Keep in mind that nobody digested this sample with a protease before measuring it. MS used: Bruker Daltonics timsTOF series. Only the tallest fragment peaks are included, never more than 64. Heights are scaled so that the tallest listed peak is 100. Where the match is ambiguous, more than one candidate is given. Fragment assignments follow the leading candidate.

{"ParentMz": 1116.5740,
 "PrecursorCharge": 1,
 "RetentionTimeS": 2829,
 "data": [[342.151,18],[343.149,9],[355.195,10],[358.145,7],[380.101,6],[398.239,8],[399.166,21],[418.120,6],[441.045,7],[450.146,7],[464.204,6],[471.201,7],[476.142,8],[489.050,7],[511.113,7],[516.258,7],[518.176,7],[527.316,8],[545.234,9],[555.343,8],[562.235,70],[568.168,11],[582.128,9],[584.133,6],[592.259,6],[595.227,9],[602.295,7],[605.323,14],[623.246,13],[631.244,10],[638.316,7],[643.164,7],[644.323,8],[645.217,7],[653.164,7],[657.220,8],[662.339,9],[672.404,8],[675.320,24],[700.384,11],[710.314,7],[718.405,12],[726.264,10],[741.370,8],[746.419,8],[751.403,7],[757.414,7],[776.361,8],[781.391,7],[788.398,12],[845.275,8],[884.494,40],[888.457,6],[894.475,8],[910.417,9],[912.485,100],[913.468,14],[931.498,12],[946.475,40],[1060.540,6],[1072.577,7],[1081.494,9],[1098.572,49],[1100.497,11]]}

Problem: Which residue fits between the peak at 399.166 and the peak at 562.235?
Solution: The observed gap, 163.069, agrees with the residue mass of tyrosine (Y), 163.063.

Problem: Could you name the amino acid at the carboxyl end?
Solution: W, that is, tryptophan.

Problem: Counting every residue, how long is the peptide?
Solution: It has 10 residues.

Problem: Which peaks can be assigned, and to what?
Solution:
y2 342.151
y3 399.166
y4 562.235
y5 675.320
y6 788.398
y8 946.475
b6 555.343
b7 718.405
b9 912.485
b7-H2O 700.384
b8-H2O 757.414
b9-H2O 894.475
a9 884.494
parent-H2O 1098.572
internal YGH 358.145
y2 isotope 343.149

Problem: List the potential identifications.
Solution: {"GIGTLIYGHW": "99%"}